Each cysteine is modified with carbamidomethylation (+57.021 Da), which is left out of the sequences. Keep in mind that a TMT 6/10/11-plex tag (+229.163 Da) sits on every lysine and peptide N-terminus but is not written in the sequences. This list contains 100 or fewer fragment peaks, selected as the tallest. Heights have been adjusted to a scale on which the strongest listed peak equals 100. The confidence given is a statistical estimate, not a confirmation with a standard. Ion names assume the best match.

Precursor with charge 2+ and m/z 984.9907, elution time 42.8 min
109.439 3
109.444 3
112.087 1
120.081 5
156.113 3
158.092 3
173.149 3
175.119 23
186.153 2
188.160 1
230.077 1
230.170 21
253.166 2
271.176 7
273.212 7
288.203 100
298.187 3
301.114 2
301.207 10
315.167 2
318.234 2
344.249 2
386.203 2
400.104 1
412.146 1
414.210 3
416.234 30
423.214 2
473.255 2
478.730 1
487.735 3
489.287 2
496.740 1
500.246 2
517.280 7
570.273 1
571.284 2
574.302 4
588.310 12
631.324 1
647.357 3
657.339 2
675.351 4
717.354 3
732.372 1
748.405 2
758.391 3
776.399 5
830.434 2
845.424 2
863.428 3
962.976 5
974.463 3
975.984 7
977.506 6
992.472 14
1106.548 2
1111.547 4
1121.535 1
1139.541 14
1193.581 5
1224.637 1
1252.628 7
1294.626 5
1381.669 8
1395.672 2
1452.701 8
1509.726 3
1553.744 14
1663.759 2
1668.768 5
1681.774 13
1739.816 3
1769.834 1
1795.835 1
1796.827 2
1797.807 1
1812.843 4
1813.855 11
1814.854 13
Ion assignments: 288.20 y2+ | 416.23 b2+ | 175.12 y1+ | 230.17 cleaved tag | 1139.54 b9+ | 992.47 b8+ | 1553.74 y15+ | 1681.77 b15+ | 588.31 y6+ | 301.21 b1+ | 1381.67 b11+ | 1452.70 b12+ | 1252.63 b10+ | 975.98 precursor-H2O++ | 273.21 a1+ | 517.28 b3+ | 271.18 y2-NH3+ | 977.51 y9+ | 120.08 imm. F | 776.40 b6+ | 1193.58 y11+ | 1668.77 y16+ | 1294.63 y12+ | 574.30 b4+ | 675.35 b5+ | 1111.55 a9+ | 863.43 b7+ | 647.36 a5+ | 974.46 b8-H2O+ | 717.35 y7+ | 158.09 y1-NH3+ | 758.39 b6-H2O+ | 1509.73 b13+ | 845.42 b7-H2O+ | 489.29 a3+ | 301.11 AGGD internal | 1395.67 y13+ | 500.25 y5-NH3+ | 1106.55 y10+ | 386.20 y3-NH3+ | 657.34 b5-H2O+ | 830.43 y8+ | 748.41 a6+ | 571.28 y6-NH3+ | 1663.76 b15-H2O+ | 112.09 imm. R-NH3 | 230.08 GGD internal | 1121.54 b9-H2O+ | 1224.64 a10+
Proposed peptide: ADTGTTSEFIEAGGDIR, confident
PTMs: only the fixed ones
Calculated mass: 1967.9639 Da
Mass error: +1.5 ppm
Cleavages seen: 15 of 16
Protein: Fibrinogen alpha chain (Fga, P06399)
Position in protein: 20-36
Measured neutral mass: 1967.967 Da
Order taken from the database: G14-D15

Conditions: In terms of species, the sample is from Rattus norvegicus. enzyme=trypsin. Run on Q Exactive, fragmented with HCD.